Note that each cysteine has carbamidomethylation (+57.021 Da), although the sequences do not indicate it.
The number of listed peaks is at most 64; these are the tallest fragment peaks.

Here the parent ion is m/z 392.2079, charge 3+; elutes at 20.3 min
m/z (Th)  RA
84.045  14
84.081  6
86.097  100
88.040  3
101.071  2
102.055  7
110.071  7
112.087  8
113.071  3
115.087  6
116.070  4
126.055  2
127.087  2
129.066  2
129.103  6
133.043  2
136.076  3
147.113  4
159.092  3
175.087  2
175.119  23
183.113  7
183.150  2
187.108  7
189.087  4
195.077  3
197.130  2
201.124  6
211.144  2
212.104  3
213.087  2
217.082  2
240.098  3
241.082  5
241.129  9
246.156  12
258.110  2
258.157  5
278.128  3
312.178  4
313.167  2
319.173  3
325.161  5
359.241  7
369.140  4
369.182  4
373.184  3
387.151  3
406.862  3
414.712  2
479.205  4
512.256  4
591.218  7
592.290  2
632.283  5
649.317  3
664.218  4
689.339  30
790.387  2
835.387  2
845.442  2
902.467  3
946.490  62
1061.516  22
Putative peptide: LDTRPLCSGR
Conf.: 0.90
Not ruled out: none found
Chemical formula: C47H83N17O16S
Error: +8.0 ppm
Intensity explained: 60%
Backbone bonds with an ion: 8 of 9
From protein: Tenascin (TNC, A0A8I3NFV4)
Species: Canis lupus
Observed mass: 1173.602 Da
Fragment assignments: y1 175.119, y3 319.173, y4 479.205, y5 592.290, y6 689.339, y7 845.442, y8 946.490, y9 1061.516, y7-17(2+) 414.712, a2 201.124, internal PL-28 183.150, internal DT-28 189.087, internal PL 211.144, internal DT 217.082, internal TR 258.157, internal DTR 373.184, imm(L/I) 86.097, imm(D) 88.040, imm(R-17) 112.087, imm(C(cam)) 133.043

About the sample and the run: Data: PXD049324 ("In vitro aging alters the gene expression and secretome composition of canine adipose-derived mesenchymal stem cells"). The sample under study is from Canis lupus familiaris. The sample: strain: adipose-derived mesenchymal stem cells; material: secretome (conditioned culture medium); health: healthy donor; medium: serum-free DMEM low glucose, 48 h; extract: TCA/deoxycholate protein precipitation, trypsin digest. Digest: trypsin. The measurements were made on Q Exactive Plus.